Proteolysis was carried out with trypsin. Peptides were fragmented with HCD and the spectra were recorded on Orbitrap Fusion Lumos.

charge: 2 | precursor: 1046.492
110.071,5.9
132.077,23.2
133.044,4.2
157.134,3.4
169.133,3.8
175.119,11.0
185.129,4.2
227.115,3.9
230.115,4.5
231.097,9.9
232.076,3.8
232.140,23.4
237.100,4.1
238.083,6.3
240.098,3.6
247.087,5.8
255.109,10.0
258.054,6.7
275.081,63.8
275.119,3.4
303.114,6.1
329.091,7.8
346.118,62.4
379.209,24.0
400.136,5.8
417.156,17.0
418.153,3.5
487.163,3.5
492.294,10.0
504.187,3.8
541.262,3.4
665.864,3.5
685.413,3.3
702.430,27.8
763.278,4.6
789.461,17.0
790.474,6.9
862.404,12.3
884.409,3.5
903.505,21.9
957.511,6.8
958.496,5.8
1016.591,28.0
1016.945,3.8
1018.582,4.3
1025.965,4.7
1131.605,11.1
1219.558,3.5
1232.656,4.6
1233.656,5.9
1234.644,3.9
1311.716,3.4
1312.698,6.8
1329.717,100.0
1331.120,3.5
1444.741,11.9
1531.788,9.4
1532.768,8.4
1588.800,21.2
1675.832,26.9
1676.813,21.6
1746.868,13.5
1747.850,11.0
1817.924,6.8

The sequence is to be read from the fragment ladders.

The neutral mass is 2090.969 Da for the 2+ precursor at m/z 1046.492.

y ladder (C-terminus first), start = water + proton (19.018):
y1 175.119: +156.101 = R
y2 232.140: +57.021 = G
y3 379.209: +147.069 = F
y4 492.294: +113.085 = L/I
y6 702.430: +210.136 = possibly L/I + P
y7 789.461: +87.031 = S
y8 903.505: +114.044 = N
y9 1016.591: +113.086 = L/I
y10 1131.605: +115.014 = D
y11 1232.656: +101.051 = T
y12 1329.717: +97.061 = P
y13 1444.741: +115.024 = D
y14 1531.788: +87.047 = S
y15 1588.800: +57.012 = G
y16 1675.832: +87.032 = S
y17 1746.868: +71.036 = A
From the final y ion to the full peptide (MH+): 345.11 = a gap, not read here

b-ion ladder, read starting at the N-terminus, from a single proton (1.007):
b2 275.081: +274.074 = possibly C(+57.02) + N
b3 346.118: +71.037 = A
b4 417.156: +71.038 = A
b5 504.187: +87.031 = S

Together the steps give [274.074 Da]AASGSDPTDLNS[210.136 Da]LFGR, with each open stretch written as its mass. Leu and Ile weigh the same, so both are written L.

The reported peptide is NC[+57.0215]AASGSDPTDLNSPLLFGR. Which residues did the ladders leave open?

- NC[+57.0215]: calculated 274.074, observed 274.074
- PL: calculated 210.137, observed 210.136
Its calculated mass is 2090.969 Da, and the precursor gives 2090.969.

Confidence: 99%
Peaks accounted for: 133.044 (immonium C(cam)) | 175.119 (y1) | 230.115 (internal AAS) | 232.076 (internal C[+57.0215]A) | 232.140 (y2) | 247.087 (a2) | 258.054 (b2-17) | 275.081 (b2) | 303.114 (internal C[+57.0215]AA) | 329.091 (b3-17) | 346.118 (b3) | 379.209 (y3) | 417.156 (b4) | 487.163 (b5-17) | 492.294 (y4) | 504.187 (b5) | 541.262 (internal PTDLN) | 702.430 (y6) | 789.461 (y7) | 903.505 (y8) | 1016.591 (y9) | 1131.605 (y10) | 1232.656 (y11) | 1233.656 (y11 M+1) | 1311.716 (y12-18) | 1312.698 (y12-17) | 1329.717 (y12) | 1444.741 (y13) | 1531.788 (y14) | 1588.800 (y15) | 1675.832 (y16) | 1746.868 (y17)